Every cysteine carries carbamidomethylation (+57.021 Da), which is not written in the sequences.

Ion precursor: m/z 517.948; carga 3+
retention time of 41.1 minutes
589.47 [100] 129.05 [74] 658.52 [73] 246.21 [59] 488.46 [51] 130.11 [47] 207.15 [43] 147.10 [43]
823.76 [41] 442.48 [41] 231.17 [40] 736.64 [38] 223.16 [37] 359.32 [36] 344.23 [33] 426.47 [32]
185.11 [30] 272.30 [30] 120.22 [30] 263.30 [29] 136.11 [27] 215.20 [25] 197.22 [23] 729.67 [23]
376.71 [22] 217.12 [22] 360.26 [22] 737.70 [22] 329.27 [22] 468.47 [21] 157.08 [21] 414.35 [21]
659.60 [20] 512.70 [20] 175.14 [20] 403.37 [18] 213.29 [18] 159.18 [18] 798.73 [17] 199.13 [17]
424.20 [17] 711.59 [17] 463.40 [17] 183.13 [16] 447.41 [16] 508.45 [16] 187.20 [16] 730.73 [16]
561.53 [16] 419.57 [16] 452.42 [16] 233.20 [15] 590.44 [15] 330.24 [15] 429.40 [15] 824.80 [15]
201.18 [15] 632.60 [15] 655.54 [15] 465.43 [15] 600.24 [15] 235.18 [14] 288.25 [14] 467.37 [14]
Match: KAEITDASFTEIVK - 99%
Calculated monoisotopic mass: 1550.8192 Da
Matched intensity: 39%
Bonds covered: 11 of 13
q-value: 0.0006
Neutral mass: 1550.822 Da
Annotated peaks: y5 589.47, b6 658.52, y2 246.21, y4 488.46, y1 147.10, y7 823.76, b4 442.48, y6 736.64, y3 359.32, b5^2 272.30, immonium F 120.22, b7 729.67, y6 13C 737.70, b3 329.27, b6 13C 659.60, y5 13C 590.44, y7 13C 824.80

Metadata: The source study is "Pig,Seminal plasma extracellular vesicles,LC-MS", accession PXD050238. Taxon: Sus scrofa domesticus. Sample conditions: strain: Yorkshire; material: seminal plasma extracellular vesicles; extract: ultracentrifugation-isolated vesicles, urea lysis, FASP trypsin digest. Digestion of the proteins employed trypsin. MS/MS on Orbitrap Fusion, fragmentation by HCD. Fragment masses are of low resolution, good to about 0.5 m/z.